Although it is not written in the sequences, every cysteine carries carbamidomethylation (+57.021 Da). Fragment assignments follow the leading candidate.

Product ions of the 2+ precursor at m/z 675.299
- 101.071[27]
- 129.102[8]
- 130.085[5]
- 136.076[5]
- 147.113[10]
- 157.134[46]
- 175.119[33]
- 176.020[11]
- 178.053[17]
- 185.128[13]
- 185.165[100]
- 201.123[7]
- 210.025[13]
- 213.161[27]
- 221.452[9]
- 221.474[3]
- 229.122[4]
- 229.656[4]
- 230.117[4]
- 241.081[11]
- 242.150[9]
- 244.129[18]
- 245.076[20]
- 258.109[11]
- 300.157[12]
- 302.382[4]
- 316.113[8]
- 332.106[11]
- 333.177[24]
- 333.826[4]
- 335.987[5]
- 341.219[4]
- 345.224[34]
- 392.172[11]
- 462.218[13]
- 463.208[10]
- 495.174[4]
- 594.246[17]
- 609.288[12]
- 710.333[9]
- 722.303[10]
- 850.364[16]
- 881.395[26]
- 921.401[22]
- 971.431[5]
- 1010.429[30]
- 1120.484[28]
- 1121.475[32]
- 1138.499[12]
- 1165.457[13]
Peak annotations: 175.119 -> y1 +R, 392.172 -> y3 +GC, 463.208 -> y4 +A, 594.246 -> y5 +M, 722.303 -> y6 +Q, 850.364 -> y7 +Q, 921.401 -> y8 +A, 1165.457 -> y10 +DE, 185.128 -> b2 +AI, 300.157 -> b3 +D, 157.134 -> a2, 316.113 -> int. DEA, 101.071 -> immonium Q
First choice: AIDEAQQMAGCR (very strong, 99%)
Calculated mass: 1348.5864 Da
Backbone bonds with an ion: 9 of 11
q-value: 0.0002
Measured neutral mass: 1348.583 Da
Order taken from the database: A1-I2, G10-C11

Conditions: The sample was digested using trypsin. Mass spectrometer: Orbitrap Fusion. Fragment peaks have been charge-reduced to 1+ wherever their charge could be determined.